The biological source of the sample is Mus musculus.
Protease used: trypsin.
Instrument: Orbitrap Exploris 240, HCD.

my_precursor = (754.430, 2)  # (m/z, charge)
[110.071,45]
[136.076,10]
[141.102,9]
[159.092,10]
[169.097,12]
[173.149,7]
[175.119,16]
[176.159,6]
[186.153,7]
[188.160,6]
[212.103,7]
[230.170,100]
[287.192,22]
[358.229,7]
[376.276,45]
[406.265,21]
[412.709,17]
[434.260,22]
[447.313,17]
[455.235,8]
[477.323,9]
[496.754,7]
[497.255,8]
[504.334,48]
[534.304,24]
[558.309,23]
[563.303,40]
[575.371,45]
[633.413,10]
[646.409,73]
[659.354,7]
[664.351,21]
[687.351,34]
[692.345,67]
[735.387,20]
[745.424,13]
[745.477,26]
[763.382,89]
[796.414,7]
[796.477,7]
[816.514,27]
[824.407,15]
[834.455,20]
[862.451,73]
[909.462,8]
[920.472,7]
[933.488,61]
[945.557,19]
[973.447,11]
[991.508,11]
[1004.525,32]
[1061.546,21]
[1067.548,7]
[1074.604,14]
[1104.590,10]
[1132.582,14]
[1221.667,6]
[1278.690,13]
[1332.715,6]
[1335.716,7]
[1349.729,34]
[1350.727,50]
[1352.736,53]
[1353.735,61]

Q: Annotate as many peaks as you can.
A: {"tag ion": 230.170, "b5": 763.382, "y5": 646.409, "b6": 862.451, "b4": 692.345, "b7": 933.488, "y3": 504.334, "y1": 376.276, "y4": 575.371, "b3": 563.303, "b8": 1004.525, "y7": 816.514, "y6": 745.477, "b2": 434.260, "b1": 287.192, "a4": 664.351, "b9": 1061.546, "a2": 406.265, "a5": 735.387, "a6": 834.455, "y8": 945.557, "y2": 447.313, "y9": 1074.604, "b10": 1132.582, "p-H2O²⁺": 745.424, "a10": 1104.590, "y10": 1221.667}

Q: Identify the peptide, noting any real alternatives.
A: (+229.16)-GFEEAVAAGAK(+229.16)
Posterior probability: 99%
Other possibilities: nothing close